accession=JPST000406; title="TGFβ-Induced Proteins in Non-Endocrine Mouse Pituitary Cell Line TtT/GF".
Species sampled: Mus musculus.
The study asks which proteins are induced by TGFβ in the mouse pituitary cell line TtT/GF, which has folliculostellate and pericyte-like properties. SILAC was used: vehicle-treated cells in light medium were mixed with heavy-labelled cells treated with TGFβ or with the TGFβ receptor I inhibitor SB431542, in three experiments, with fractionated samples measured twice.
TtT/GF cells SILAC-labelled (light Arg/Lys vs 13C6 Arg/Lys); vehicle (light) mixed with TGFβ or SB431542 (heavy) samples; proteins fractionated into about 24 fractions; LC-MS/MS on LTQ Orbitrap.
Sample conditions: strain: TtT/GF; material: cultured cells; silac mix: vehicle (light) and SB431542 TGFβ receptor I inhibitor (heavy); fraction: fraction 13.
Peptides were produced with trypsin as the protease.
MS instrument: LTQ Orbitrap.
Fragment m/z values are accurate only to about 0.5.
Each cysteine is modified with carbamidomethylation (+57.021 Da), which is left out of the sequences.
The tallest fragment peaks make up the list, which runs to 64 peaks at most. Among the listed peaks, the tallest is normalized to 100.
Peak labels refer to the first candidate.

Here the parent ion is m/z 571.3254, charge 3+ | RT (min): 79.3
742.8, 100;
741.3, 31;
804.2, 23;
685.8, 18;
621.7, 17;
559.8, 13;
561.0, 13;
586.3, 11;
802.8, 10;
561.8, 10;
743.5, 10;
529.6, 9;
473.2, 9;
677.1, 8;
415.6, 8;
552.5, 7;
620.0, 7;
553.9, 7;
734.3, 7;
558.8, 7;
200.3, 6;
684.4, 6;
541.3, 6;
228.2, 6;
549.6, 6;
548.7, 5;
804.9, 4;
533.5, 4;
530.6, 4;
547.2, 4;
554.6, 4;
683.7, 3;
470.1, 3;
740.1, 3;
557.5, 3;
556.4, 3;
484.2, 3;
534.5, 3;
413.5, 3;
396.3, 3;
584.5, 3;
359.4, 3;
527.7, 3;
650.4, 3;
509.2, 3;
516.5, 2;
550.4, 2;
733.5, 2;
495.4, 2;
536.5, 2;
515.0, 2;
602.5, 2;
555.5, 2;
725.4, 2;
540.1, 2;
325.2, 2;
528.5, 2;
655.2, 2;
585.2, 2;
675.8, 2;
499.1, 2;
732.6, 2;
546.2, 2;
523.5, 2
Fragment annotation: 228.2 is b2, 396.3 is y4, 470.1 is b4, 473.2 is y9++, 509.2 is y5, 529.6 is y10++, 541.3 is b5, 586.3 is y11++, 621.7 is y12++, 677.1 is y13-H2O++, 685.8 is y13++, 742.8 is y14++
Peptide: NLNQALLDLHALGSAR[Label:13C(6)]
P(correct): 99%
Also possible: none
PTMs: a heavy SILAC label on R16 | Formula: C67[13C]6H124N24O23 | Mass error: +4.2 ppm | Bond coverage: 8 of 15 | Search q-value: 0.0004 | Measured neutral mass: 1710.954 Da